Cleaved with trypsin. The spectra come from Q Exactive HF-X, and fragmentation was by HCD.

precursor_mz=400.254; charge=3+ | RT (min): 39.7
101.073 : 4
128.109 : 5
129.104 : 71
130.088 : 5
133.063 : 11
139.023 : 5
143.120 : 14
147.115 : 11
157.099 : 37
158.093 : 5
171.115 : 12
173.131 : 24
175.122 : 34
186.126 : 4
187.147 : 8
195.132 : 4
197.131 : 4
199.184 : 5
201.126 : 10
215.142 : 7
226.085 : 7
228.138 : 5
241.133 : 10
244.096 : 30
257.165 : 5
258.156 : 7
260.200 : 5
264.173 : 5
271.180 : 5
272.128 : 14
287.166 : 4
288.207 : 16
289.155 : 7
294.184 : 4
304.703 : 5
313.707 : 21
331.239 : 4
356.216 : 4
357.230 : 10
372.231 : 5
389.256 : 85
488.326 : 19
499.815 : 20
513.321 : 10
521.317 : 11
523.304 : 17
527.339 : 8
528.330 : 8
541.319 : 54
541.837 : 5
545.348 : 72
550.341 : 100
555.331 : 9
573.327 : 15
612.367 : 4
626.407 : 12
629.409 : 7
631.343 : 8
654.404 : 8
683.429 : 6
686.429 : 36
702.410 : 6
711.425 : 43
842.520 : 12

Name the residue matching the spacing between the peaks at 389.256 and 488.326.
That is a gap of 99.070, so it matches valine (V) (residue mass 99.068).

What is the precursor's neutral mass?
1197.740 Da [(m/z − 1.00728) × 3].

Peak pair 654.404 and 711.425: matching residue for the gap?
A gap of 57.021 fits glycine (G), residue mass 57.021.

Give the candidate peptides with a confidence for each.
* VTRPSLGVTLR	very strong, 99%

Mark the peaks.
129.104 GV-CO internal
143.120 LG-CO internal
157.099 GV internal
158.093 y1-NH3
171.115 LG internal
173.131 a2
175.122 y1
186.126 y3-H2O²⁺
187.147 TL-CO internal
195.132 y3²⁺
197.131 TL-H2O internal
201.126 b2
215.142 TL internal
264.173 y5-H2O²⁺
271.180 y2-NH3
288.207 y2
356.216 b7²⁺
357.230 b3
372.231 y3-NH3
389.256 y3
488.326 y4
499.815 y9²⁺
513.321 a5
523.304 b5-H2O
527.339 y5-H2O
541.319 b5
545.348 y5
550.341 y10²⁺
626.407 a6
654.404 b6
683.429 a7
711.425 b7
842.520 y8